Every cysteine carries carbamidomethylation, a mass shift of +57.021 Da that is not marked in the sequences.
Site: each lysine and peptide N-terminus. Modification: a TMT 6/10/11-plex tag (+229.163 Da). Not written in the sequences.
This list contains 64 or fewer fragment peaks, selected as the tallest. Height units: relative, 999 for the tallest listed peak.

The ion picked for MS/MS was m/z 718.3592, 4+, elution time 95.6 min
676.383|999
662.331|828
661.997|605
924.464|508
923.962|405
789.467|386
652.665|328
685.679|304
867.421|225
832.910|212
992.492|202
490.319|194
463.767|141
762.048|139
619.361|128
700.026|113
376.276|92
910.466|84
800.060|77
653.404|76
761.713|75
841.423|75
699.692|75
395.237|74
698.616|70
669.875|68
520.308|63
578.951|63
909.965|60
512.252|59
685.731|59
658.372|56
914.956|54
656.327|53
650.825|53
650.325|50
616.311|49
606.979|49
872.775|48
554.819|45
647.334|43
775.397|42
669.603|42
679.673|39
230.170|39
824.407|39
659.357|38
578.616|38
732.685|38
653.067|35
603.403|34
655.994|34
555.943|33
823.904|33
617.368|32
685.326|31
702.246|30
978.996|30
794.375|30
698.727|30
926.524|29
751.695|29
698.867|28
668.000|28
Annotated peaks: 376.276 y1, 490.319 y2, 619.361 y3, 676.383 y4, 789.467 y5, 395.237 y5^2+, 926.524 y6, 463.767 y6^2+, 520.308 y7^2+, 924.464 y13^2+, 512.252 b6^2+, 650.325 b8^2+, 775.397 b10^2+, 832.910 b11^2+, 794.375 b17^3+, 658.372 y4-H2O, 659.357 y4-NH3, 554.819 y8-H3PO4^2+, 823.904 b11-H2O^2+, 867.421 b12-H3PO4^2+, 923.962 b13-H3PO4^2+, 992.492 b14-H3PO4^2+, 230.170 intact tag, 650.825 b8^2+ 13C, 824.407 b11-H2O^2+ 13C
Putative peptide: EYSREEYIHLDS[Phospho]IHIGENK, probability 99%
Formula: C118[13C]8H195N30[15N]2O42P
Error: +0.8 ppm
Share of listed intensity explained: 51%
Bonds covered: 11 of 18
Organism: Plasmodium falciparum
Precursor neutral mass: 2869.408 Da
Order taken from the database: E1-E6, Y7-I8, H9-L10

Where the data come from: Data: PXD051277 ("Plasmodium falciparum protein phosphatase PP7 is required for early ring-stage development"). Sample: Plasmodium falciparum 3D7. The sample: strain: 3D7 DiCre PP7-HA:loxP; material: schizonts (saponin-lysed parasite pellet); medium: RPMI 1640 with Albumax II in human erythrocytes; extract: SMOAC phosphopeptide enrichment, basic reversed-phase fractionation; tmt channels: vehicle (DMSO) vs rapamycin-induced PP7 disruption, 5 each; fraction: fraction 4. The enzyme used for digestion was trypsin. Note that the data were acquired on Orbitrap Eclipse with CID fragmentation.